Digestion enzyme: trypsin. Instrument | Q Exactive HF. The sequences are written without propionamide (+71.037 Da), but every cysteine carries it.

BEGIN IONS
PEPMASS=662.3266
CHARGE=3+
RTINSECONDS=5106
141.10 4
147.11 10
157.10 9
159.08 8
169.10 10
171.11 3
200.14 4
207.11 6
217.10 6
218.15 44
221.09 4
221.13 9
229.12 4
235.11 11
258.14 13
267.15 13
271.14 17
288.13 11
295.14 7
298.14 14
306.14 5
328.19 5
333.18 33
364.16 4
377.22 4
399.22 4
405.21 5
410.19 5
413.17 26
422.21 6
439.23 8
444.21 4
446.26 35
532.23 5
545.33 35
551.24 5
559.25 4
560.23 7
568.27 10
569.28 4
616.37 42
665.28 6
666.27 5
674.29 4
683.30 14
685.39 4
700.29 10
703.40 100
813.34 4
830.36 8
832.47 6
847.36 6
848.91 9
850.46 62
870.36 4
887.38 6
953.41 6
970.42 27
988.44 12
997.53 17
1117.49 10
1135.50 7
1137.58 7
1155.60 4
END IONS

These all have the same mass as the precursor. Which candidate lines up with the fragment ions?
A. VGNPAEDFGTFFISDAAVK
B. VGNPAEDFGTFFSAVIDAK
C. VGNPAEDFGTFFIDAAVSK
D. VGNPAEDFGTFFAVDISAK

Best fit: B
The number of matched b and y ions is 14 for A, 19 for B, 14 for C and 16 for D.

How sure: very strong, 99%
Peak assignments: 147.11 is y1+; 218.15 is y2+; 333.18 is y3+; 446.26 is y4+; 545.33 is y5+; 616.37 is y6+; 703.40 is y7+; 850.46 is y8+; 997.53 is y9+; 1155.60 is y11+; 157.10 is b2+; 271.14 is b3+; 439.23 is b5+; 568.27 is b6+; 683.30 is b7+; 830.36 is b8+; 887.38 is b9+; 988.44 is b10+; 1135.50 is b11+; 200.14 is y2-H2O+; 685.39 is y7-H2O+; 1137.58 is y11-H2O+; 848.91 is y16-H2O++; 422.21 is b5-NH3+; 551.24 is b6-NH3+; 665.28 is b7-H2O+; 666.27 is b7-NH3+; 813.34 is b8-NH3+; 870.36 is b9-NH3+; 970.42 is b10-H2O+; 1117.49 is b11-H2O+; 141.10 is internal PA-CO; 159.08 is internal GT; 169.10 is internal PA; 171.11 is internal AV; 207.11 is internal FS-CO; 217.10 is internal FS-H2O; 229.12 is internal ID; 235.11 is internal FS; 258.14 is internal SAV; 267.15 is internal FF-CO; 288.13 is internal FGT-H2O; 295.14 is internal FF; 298.14 is internal PAE; 306.14 is internal FGT; 328.19 is internal VID; 399.22 is internal AVID; 405.21 is internal FSAV; 413.17 is internal PAED; 560.23 is internal PAEDF